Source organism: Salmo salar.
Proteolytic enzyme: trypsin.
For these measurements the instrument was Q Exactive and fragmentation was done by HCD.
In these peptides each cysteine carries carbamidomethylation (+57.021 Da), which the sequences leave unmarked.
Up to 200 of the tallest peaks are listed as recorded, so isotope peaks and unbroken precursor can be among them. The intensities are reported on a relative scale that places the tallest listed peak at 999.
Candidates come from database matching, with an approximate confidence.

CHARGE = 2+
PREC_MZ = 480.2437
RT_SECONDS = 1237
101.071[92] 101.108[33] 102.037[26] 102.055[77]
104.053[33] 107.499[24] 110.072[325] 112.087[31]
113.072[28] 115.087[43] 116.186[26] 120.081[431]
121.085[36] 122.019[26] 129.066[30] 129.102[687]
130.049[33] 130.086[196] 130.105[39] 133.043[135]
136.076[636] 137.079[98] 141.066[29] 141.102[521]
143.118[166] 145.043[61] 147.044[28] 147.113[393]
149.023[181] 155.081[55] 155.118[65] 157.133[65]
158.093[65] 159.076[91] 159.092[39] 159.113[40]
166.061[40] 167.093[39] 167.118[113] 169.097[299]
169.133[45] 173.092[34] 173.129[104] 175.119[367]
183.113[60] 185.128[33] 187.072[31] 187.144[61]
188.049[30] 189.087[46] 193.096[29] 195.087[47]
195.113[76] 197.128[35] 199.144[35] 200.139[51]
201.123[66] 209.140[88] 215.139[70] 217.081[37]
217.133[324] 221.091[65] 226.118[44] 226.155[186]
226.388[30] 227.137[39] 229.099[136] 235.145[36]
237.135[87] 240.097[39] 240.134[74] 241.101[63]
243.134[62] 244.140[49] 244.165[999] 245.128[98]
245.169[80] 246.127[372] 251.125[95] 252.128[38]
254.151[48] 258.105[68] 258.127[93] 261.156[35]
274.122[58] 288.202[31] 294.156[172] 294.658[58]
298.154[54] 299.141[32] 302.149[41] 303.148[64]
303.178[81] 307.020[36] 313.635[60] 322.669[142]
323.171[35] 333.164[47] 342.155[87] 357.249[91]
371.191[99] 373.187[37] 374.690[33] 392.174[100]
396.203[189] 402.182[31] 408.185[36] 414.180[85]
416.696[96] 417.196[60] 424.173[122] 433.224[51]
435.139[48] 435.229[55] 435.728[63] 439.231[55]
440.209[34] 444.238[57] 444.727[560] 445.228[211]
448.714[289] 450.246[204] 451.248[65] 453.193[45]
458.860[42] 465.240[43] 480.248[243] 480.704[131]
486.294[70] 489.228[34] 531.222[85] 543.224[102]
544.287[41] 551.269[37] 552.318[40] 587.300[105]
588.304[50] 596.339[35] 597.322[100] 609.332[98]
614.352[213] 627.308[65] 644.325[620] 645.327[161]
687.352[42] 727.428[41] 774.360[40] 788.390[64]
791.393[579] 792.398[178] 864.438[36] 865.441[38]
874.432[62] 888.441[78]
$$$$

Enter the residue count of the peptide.
8 residues.

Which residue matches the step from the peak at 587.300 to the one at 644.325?
The separation is 57.025, consistent with glycine (G) at residue mass 57.021.

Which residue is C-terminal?
R, that is, arginine.

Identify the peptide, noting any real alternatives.
* APFGHFQR, probability 99%

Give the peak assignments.
| m/z | ion |
|---|---|
| 101.071 | Q immonium |
| 110.072 | H immonium |
| 112.087 | R-NH3 immonium |
| 120.081 | F immonium |
| 121.085 | F immonium 13C |
| 141.102 | a2 |
| 158.093 | y1-NH3 |
| 169.097 | b2 |
| 175.119 | y1 |
| 294.156 | y4++ |
| 294.658 | y4++ 13C |
| 298.154 | b3-H2O |
| 302.149 | int(PFG) |
| 303.178 | y2 |
| 322.669 | y5++ |
| 323.171 | y5++ 13C |
| 342.155 | int(FGH) |
| 373.187 | b4 |
| 396.203 | y6++ |
| 433.224 | y3-NH3 |
| 444.727 | y7++ |
| 445.228 | y7++ 13C |
| 450.246 | y3 |
| 451.248 | y3 13C |
| 480.248 | precursor++ |
| 489.228 | int(FGHF) |
| 587.300 | y4 |
| 588.304 | y4 13C |
| 644.325 | y5 |
| 645.327 | y5 13C |
| 774.360 | y6-NH3 |
| 791.393 | y6 |
| 792.398 | y6 13C |
| 888.441 | y7 |

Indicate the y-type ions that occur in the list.
y1, y2, y3, y4, y5, y6 and y7.

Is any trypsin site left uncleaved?
No.

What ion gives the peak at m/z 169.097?
The peak at m/z 169.097 comes from b2, that is, the first 2 residues (AP), charge 1+.

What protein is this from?
CD59 glycoprotein (ly97.3, A0A1S3QTX5), residues 56 to 63.